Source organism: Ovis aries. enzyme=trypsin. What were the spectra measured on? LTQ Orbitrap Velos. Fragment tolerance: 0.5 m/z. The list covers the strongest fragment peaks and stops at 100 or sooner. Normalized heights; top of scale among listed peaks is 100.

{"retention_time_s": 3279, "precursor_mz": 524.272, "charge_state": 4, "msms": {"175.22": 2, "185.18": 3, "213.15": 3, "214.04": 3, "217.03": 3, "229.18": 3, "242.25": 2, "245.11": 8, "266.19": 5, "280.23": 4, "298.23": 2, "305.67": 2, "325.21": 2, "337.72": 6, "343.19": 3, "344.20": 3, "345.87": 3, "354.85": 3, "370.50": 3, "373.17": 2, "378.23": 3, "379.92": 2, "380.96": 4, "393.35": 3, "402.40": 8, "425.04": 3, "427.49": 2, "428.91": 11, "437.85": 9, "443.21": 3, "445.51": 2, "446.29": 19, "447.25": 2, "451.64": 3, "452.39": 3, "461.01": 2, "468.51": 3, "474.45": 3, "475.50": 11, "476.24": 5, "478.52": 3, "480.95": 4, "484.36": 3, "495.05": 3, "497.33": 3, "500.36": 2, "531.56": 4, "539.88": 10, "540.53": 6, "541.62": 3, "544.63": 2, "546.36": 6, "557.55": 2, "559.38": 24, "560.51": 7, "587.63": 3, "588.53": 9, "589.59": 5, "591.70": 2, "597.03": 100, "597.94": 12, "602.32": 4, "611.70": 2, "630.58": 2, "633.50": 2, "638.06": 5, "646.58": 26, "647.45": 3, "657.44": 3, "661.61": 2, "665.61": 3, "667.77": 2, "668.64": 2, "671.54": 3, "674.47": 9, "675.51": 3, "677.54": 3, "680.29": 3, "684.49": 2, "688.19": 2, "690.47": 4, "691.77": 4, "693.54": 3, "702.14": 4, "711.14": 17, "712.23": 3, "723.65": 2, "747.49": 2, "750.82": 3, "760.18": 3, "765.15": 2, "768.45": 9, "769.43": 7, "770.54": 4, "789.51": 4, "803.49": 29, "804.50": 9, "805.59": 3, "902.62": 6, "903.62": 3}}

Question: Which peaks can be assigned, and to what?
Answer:
- y9(2+), 539.88
- y10(2+), 597.03
- y11(2+), 646.58
- y12(2+), 711.14
- y13(2+), 768.45
- b4, 446.29
- b5, 559.38
- b6, 674.47
- b7, 803.49
- b7(2+), 402.40
- b8, 902.62
- b4+i, 447.25
- b5+i, 560.51
- b6+i, 675.51
- b7+i, 804.50
- b8+i, 903.62

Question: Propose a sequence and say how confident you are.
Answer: M[Oxidation]KGLIDEVNQDFTGRINK
Confidence: 99%
Other contenders: none